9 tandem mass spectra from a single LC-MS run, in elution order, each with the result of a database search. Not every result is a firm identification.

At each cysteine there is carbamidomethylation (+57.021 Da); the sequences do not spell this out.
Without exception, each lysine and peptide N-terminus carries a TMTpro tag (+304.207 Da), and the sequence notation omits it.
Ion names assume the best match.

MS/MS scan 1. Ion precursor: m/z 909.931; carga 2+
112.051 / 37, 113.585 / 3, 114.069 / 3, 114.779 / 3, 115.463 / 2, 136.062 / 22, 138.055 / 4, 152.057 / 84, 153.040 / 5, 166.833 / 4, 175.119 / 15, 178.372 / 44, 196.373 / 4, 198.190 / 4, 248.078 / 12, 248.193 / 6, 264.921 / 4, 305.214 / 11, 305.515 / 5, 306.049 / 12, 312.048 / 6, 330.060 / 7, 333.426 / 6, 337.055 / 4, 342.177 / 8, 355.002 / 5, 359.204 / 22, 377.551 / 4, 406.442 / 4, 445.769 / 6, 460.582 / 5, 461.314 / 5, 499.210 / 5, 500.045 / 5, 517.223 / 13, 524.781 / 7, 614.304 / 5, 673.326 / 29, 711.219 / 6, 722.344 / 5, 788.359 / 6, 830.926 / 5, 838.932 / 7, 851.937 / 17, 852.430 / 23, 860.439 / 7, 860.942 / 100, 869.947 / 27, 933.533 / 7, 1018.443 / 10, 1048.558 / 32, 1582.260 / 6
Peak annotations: 175.119 y1 +R; 359.204 y3 +PS; 461.314 b1 +R; 933.533 b5; 1048.558 b6 +D; 524.781 b6^2; 342.177 y3-NH3; 673.326 y7-H3PO4; 788.359 y8-H3PO4; 1018.443 y10-H3PO4; 860.942 p-H3PO4^2; 305.214 tag ion
Match: RLETEDTSGS[Phospho]PSR
Estimated confidence: fair
Other contenders: RLETEDTS[Phospho]GSPSR [speculative]; RLETEDT[Phospho]SGSPSR [speculative]
Positional isomers that this scan does not fully resolve.
Protein match: Lamin-B2 (Lmnb2, P21619) | Precursor neutral mass: 1817.847 Da

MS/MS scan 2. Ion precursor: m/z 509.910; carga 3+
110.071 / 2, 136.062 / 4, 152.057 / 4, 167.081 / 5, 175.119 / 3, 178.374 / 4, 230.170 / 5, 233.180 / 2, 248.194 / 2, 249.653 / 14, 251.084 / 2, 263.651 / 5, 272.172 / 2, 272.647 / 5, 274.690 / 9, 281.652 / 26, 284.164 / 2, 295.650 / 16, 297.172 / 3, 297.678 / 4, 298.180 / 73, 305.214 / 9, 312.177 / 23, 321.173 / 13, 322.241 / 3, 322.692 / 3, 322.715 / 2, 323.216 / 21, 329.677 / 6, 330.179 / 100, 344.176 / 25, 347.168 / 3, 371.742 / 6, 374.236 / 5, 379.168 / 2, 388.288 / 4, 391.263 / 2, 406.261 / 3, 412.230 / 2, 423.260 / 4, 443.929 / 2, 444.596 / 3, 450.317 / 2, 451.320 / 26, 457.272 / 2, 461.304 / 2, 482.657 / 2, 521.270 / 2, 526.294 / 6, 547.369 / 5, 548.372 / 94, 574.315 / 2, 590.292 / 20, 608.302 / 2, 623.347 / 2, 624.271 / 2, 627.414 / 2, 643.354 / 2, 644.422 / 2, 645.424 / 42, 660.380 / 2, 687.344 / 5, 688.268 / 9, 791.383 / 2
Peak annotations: 451.320 y1 +K; 548.372 y2 +P; 274.690 y2^2; 645.424 y3 +P; 323.216 y3^2; 371.742 y4^2 +P; 627.414 y3-H2O; 521.270 b2-H3PO4; 688.268 b3-H3PO4; 305.214 tag ion
Match: S[Phospho]M[Oxidation]S[Phospho]PPPK
Estimated confidence: firm
Formula: C48[13C]14H106N10[15N]4O23P2S | Protein match: Serine/arginine-rich splicing factor 6 (Srsf6, Q3TWW8) | Precursor neutral mass: 1526.708 Da | Stretches of unproven order: S1-S3

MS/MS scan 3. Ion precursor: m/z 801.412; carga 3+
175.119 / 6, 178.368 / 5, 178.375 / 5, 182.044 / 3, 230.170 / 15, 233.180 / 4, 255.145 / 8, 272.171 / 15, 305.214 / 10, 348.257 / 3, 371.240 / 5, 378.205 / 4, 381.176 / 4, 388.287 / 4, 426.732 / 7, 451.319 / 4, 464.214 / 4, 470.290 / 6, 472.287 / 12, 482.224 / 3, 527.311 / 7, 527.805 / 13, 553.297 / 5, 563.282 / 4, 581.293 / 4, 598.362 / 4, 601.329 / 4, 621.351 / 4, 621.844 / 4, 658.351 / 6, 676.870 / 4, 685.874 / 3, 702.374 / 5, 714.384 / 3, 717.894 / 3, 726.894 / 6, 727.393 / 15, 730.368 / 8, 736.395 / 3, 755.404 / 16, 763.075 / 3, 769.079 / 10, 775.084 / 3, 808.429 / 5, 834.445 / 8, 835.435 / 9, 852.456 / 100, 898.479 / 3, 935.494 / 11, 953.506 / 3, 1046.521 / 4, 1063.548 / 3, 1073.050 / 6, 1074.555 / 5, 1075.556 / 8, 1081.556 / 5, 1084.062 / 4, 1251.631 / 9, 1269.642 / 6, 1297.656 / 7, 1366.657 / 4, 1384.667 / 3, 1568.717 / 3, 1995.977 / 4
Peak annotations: 175.119 y1 +R; 272.171 y2 +P; 371.240 y3 +V; 472.287 y4 +T; 601.329 y5 +E; 658.351 y6 +G; 755.404 y7 +P; 378.205 y7^2; 852.456 y8 +P; 426.732 y8^2; 527.311 b4^2; 621.351 b6^2 +TS; 255.145 y2-NH3; 834.445 y8-H2O; 835.435 y8-NH3; 935.494 y9-H3PO4; 1063.548 y10-H3PO4; 1251.631 y12-H3PO4; 1366.657 y13-H3PO4; 676.870 b7-NH3^2; 726.894 b8-H3PO4^2; 381.176 int(PPGE); 482.224 int(PPGET); 581.293 int(PPGETV); 305.214 tag ion
Match: KSNDTSQT[Phospho]PPGETVPR
Estimated confidence: tentative
Other contenders: KSNDTS[Phospho]QTPPGETVPR [speculative]; KSNDT[Phospho]SQTPPGETVPR [speculative]
Positional isomers that this scan does not fully resolve.
Protein match: Calpastatin (Cast, P51125) | Precursor neutral mass: 2401.214 Da

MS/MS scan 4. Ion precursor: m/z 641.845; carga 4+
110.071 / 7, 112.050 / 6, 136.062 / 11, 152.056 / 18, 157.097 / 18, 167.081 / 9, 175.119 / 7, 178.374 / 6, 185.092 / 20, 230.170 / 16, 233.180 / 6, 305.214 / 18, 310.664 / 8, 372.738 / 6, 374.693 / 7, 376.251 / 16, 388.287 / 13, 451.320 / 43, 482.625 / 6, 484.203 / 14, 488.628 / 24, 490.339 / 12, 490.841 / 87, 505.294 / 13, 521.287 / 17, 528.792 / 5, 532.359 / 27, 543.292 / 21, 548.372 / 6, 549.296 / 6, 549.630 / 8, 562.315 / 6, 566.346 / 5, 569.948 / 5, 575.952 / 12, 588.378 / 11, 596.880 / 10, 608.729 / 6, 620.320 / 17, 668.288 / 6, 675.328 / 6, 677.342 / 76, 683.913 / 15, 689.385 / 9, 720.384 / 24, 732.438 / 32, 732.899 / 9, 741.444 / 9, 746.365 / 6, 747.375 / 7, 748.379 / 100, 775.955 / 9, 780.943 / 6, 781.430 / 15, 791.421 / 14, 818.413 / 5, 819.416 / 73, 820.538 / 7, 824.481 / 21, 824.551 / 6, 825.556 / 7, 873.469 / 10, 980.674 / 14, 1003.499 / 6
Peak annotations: 451.320 y1 +K; 980.674 y3 +PK; 490.841 y3^2; 689.385 y6^2 +SET[Phospho]; 732.899 y7^2 +S; 781.430 y8^2 +P; 521.287 y8^3; 873.469 y10^2 +PS; 376.251 b1 +A; 505.294 b2 +E; 620.320 b3 +D; 677.342 b4 +G; 748.379 b5 +A; 819.416 b6 +A; 1003.499 b8 +PS; 532.359 y4-H3PO4^2; 596.880 y5-H3PO4^2; 683.913 y7-H3PO4^2; 732.438 y8-H3PO4^2; 775.955 y9-H3PO4^2; 824.481 y10-H3PO4^2; 720.384 a5; 791.421 a6; 157.097 int(PS-CO); 167.081 int(PS-H2O); 185.092 int(PS); 305.214 tag ion
Match: AEDGAAPSPSSET[Phospho]PKK
Estimated confidence: good
Formula: C89[13C]21H182N21[15N]6O39P | Protein match: Myristoylated alanine-rich C-kinase substrate (Marcks, P26645) | Precursor neutral mass: 2563.351 Da | Stretches of unproven order: P7-S8, S11-T13, P14-K15

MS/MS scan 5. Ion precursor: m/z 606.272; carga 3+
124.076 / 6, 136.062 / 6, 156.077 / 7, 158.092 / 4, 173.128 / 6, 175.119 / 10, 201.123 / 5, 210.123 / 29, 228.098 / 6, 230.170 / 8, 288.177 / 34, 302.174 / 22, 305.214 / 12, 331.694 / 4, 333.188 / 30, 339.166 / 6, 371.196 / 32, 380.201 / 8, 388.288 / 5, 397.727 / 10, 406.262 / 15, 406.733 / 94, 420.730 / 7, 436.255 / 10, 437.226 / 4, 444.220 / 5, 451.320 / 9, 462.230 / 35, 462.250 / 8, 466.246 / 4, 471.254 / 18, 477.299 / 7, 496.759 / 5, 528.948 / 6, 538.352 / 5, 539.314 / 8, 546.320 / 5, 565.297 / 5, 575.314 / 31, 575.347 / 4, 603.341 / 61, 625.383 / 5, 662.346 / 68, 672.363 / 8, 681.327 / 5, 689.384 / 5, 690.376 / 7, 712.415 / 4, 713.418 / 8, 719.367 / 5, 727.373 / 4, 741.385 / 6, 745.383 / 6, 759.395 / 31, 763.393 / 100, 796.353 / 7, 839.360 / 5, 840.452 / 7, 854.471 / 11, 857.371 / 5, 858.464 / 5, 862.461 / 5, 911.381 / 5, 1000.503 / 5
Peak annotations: 175.119 y1 +R; 333.188 y3 +GT; 462.230 y4 +E; 575.314 y5 +L; 662.346 y6 +S; 763.393 y7 +T; 862.461 y8 +V; 406.262 b1 +T; 477.299 b2 +A; 158.092 y1-NH3; 444.220 y4-H2O; 745.383 y7-H2O; 466.246 y9-H3PO4^2; 546.320 b3-H3PO4; 603.341 b4-H3PO4; 690.376 b5-H3PO4; 857.371 b6-H3PO4; 173.128 int(VT-CO); 201.123 int(VT); 305.214 tag ion
Match: TAS[Phospho]GSS[Phospho]VTSLEGTR
Estimated confidence: good
Formula: C61[13C]7H120N18[15N]2O33P2 | Protein match: Protein NDRG1 (Ndrg1, Q62433) | Precursor neutral mass: 1815.794 Da | Stretches of unproven order: S3-S6, G12-T13

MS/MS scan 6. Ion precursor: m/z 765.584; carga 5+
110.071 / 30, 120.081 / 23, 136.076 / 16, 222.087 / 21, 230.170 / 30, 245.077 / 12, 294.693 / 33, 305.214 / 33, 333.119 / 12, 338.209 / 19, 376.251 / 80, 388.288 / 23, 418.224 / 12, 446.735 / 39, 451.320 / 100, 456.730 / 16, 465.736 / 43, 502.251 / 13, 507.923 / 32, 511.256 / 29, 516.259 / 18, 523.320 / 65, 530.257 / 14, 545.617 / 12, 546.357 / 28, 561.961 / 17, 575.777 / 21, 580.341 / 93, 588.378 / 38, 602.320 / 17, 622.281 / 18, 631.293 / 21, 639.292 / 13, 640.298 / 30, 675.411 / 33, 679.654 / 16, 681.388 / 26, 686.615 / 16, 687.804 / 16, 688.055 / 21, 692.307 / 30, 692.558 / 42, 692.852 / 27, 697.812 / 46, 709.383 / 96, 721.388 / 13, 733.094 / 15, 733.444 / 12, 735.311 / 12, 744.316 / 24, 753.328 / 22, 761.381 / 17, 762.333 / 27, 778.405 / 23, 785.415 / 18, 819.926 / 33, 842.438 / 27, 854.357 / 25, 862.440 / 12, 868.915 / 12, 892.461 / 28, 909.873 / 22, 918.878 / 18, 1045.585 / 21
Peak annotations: 451.320 y1 +K; 868.915 y9^2; 376.251 b1 +A; 546.357 b3 +GI; 1045.585 b7; 721.388 b11^2; 785.415 b12^2 +Q; 842.438 b13^2 +N; 561.961 b13^3; 819.926 y9-H3PO4^2; 639.292 int(PPMAQN); 110.071 Imm-H; 136.076 Imm-Y; 305.214 tag ion
Match: AGIPQHHPPMAQNLQYPDDS[Phospho]DDEKK
Estimated confidence: fair
Other contenders: AGIPQHHPPMAQNLQY[Phospho]PDDSDDEKK [speculative]
Positional isomers that this scan does not fully resolve.
Protein match: Nectin-1 (Nectin1, Q9JKF6) | Precursor neutral mass: 3822.884 Da

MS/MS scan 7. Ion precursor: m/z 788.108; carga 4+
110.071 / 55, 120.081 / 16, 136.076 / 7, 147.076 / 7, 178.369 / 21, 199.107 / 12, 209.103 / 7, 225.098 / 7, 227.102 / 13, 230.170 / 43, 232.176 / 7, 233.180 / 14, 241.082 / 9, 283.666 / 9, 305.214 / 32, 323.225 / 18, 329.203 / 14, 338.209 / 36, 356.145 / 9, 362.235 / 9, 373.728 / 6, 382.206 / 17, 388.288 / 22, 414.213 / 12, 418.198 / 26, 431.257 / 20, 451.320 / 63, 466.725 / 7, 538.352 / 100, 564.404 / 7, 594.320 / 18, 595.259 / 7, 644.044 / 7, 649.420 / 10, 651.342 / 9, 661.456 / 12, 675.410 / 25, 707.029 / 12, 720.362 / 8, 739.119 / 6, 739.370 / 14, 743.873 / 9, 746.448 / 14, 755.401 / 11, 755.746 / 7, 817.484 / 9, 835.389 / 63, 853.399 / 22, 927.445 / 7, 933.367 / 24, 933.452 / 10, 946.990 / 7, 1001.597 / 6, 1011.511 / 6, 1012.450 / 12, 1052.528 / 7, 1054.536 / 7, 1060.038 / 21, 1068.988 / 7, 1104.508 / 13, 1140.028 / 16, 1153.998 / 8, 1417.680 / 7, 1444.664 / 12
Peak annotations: 451.320 y1 +K; 538.352 y2 +S; 675.410 y3 +H; 338.209 y3^2; 746.448 y4 +A; 373.728 y4^2; 817.484 y5 +A; 946.990 y13^2; 1011.511 y14^2 +E; 1060.038 y15^2 +P; 707.029 y15^3; 362.235 b1 +G; 329.203 y3-H2O^2; 431.257 b2-H3PO4; 594.320 b3-H3PO4; 651.342 b4-H3PO4; 933.367 b6-H3PO4; 199.107 int(PE-CO); 209.103 int(AH); 225.098 int(HS); 227.102 int(PE); 356.145 int(PEE); 110.071 Imm-H; 136.076 Imm-Y; 305.214 tag ion
Match: GS[Phospho]YGS[Phospho]DPEEEEYRQQLAAHSK
Estimated confidence: firm
Formula: C116[13C]14H201N31[15N]4O51P2 | Protein match: Tight junction protein 2 (Tjp2, Q9Z0U1) | Precursor neutral mass: 3148.403 Da | Stretches of unproven order: S2-D6, E9-L16

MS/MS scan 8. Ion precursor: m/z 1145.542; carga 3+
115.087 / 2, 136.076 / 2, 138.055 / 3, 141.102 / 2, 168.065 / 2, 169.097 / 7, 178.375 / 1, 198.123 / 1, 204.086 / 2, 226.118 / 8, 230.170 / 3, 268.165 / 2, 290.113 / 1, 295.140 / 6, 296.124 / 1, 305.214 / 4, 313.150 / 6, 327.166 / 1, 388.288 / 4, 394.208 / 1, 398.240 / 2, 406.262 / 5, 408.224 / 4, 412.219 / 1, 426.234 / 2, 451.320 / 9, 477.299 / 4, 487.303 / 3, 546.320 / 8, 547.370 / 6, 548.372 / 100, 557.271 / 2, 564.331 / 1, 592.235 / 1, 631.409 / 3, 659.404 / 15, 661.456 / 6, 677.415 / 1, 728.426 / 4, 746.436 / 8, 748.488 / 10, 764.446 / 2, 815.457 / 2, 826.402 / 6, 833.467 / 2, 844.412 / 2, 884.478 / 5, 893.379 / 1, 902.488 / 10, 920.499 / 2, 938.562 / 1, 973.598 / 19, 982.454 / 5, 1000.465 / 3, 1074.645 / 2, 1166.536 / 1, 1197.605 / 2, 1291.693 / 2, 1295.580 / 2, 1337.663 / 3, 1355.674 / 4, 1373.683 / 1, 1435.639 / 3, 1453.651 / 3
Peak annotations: 451.320 y1 +K; 548.372 y2 +P; 661.456 y3 +L; 748.488 y4 +S; 973.598 y6 +PQ; 487.303 y6^2; 1074.645 y7 +T; 1291.693 y9 +GC; 406.262 b1 +T; 477.299 b2 +A; 564.331 b3 +S; 677.415 b4 +I; 844.412 b5 +S[Phospho]; 546.320 b3-H2O; 659.404 b4-H2O; 746.436 b5-H3PO4; 826.402 b5-H2O; 833.467 b6-H3PO4; 920.499 b7-H3PO4; 1000.465 b7-H2O; 141.102 int(PA-CO); 169.097 int(PA); 198.123 int(PQ-CO); 226.118 int(PQ); 268.165 int(PAV); 295.140 int(PQS-H2O); 313.150 int(PQS); 327.166 int(TPQ); 412.219 int(PAVGS); 426.234 int(PQSL); 136.076 Imm-Y; 305.214 tag ion
Match: TASIS[Phospho]SSPSEGT[Phospho]PAVGSYGCTPQSLPK
Estimated confidence: speculative
Other contenders: TASISSS[Phospho]PSEGT[Phospho]PAVGSYGCTPQSLPK [speculative]; TASIS[Phospho]SSPSEGTPAVGS[Phospho]YGCTPQSLPK [speculative]; TASISS[Phospho]SPSEGT[Phospho]PAVGSYGCTPQSLPK [speculative]
Positional isomers that this scan does not fully resolve.
Precursor neutral mass: 3433.604 Da

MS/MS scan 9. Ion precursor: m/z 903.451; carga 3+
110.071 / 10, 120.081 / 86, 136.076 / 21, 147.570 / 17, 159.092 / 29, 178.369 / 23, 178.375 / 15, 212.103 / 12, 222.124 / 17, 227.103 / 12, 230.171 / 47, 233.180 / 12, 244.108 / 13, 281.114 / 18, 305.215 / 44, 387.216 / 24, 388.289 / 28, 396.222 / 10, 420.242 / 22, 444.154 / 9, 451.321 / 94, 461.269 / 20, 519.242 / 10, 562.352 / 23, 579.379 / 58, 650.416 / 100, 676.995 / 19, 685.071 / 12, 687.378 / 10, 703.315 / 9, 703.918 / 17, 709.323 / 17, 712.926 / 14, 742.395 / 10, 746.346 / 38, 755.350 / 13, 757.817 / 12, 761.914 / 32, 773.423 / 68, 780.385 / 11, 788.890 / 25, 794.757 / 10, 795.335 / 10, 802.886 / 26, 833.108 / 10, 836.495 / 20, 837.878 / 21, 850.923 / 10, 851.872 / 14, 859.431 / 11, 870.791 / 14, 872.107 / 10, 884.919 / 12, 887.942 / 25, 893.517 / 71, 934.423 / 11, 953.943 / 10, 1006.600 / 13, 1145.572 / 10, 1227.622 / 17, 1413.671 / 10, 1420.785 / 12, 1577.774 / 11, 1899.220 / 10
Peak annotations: 451.321 y1 +K; 579.379 y2 +Q; 650.416 y3 +A; 836.495 y4 +W; 893.517 y5 +G; 1006.600 y6 +L; 420.242 b1 +D; 795.335 b11^2; 851.872 b12^2 +L; 562.352 y2-NH3; 687.378 b3-NH3; 773.423 b4-H3PO4; 387.216 b4-H3PO4^2; 519.242 b6-H2O^2; 757.817 b10-H2O^2; 746.346 b11-H3PO4^2; 802.886 b12-H3PO4^2; 859.431 b13-H3PO4^2; 887.942 b14-H3PO4^2; 870.791 p-H3PO4^3; 244.108 int(GW); 159.092 Imm-W; 305.215 tag ion
Match: DRQS[Phospho]PSTCSEGLLGWAQK
Estimated confidence: fair
Other contenders: DRQSPS[Phospho]TCSEGLLGWAQK [speculative]; DRQSPSTCS[Phospho]EGLLGWAQK [speculative]
Positional isomers that this scan does not fully resolve.
Protein match: 182 kDa tankyrase-1-binding protein (Tnks1bp1, P58871) | Precursor neutral mass: 2707.331 Da

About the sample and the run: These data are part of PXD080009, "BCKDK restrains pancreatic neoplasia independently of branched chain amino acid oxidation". Species of origin: Mus musculus. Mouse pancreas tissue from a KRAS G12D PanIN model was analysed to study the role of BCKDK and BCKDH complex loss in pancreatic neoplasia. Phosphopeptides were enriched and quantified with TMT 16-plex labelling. Pancreas ground under liquid nitrogen, lysed with SDC, S-trap tryptic digestion, TMTpro 16-plex labelling, Fe-NTA phosphopeptide enrichment, nanoLC Orbitrap Fusion Lumos with FAIMS, DDA hrMS2. Experimental condition: material: pancreas tissue; extract: phosphopeptide enrichment (Fe-NTA). The sample was digested using trypsin. Fragmentation: HCD; instrument: Orbitrap Fusion Lumos.